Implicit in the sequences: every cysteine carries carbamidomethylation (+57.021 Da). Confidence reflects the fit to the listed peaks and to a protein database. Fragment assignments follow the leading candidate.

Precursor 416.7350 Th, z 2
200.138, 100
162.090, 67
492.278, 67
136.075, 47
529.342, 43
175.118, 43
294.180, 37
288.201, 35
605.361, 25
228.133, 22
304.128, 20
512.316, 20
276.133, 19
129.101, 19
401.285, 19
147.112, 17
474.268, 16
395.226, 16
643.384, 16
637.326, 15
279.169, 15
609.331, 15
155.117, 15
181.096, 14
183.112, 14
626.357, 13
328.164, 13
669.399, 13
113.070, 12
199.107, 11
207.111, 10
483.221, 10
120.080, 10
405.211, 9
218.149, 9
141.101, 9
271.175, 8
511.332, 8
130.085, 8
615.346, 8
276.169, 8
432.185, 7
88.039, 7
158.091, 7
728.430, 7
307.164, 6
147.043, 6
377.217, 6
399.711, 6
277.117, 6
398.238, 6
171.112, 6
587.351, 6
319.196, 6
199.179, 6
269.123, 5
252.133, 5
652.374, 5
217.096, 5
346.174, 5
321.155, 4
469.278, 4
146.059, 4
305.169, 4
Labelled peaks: 175.118 y1, 288.201 y2, 401.285 y3, 529.342 y5, 304.128 b2, 432.185 b4, 158.091 y1-NH3, 271.175 y2-NH3, 512.316 y5-NH3, 276.133 a2, 120.080 Imm-F
Possible identities:
1. [+42.0106]-NFGAIIR (medium)

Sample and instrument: The sample under study is from Flavobacterium johnsoniae UW101. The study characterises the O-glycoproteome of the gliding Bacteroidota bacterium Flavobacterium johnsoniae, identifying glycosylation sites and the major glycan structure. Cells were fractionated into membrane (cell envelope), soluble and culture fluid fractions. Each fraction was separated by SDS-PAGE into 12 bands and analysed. Sample details: strain: UW101; material: soluble fraction; extract: SDS-PAGE gel bands, trypsin digest. Peptides were generated by digestion with trypsin. Data were collected on Orbitrap Fusion Lumos.